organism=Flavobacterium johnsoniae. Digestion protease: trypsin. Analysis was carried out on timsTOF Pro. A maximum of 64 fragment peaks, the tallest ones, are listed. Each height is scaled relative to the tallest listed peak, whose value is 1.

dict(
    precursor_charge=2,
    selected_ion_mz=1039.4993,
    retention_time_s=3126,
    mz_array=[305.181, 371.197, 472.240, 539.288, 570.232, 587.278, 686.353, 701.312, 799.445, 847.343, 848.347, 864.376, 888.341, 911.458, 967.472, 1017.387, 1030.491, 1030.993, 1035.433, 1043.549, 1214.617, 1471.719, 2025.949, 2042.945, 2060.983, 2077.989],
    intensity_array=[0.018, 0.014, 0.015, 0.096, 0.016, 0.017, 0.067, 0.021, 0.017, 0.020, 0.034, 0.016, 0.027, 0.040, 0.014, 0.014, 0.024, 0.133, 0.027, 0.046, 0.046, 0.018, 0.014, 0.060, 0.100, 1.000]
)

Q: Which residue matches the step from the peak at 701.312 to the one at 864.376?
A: The step is 163.064; tyrosine (Y) has residue mass 163.063 and matches it.

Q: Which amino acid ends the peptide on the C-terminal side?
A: Lysine [K].

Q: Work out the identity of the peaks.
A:
y_3 +GTK 305.181
y_5 +SF 539.288
y_6 +F 686.353
y_7 +L 799.445
y_9 +PF 1043.549
y_11 +GN 1214.617
b_3 +QEI 371.197
b_4 +T 472.240
b_5 +D 587.278
b_6 +N 701.312
b_7 +Y 864.376
b_9 +GN 1035.433
b_5-NH3 570.232
b_7-NH3 847.343
precursor-H2O++ 1030.491
precursor-NH3++ 1030.993
precursor 2077.989

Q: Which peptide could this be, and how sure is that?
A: QEITDNYGNPFLFSFGTK [almost certain]

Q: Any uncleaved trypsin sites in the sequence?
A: None.

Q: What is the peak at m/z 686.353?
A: The peak at m/z 686.353 is assigned to y_6, which represents the last 6 residues (FSFGTK), charge 1+.

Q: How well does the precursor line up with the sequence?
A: The calculated m/z comes out at 1039.4969, for an error of +2.3 ppm.

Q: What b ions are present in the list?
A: b3, b4, b5, b6, b7 and b9.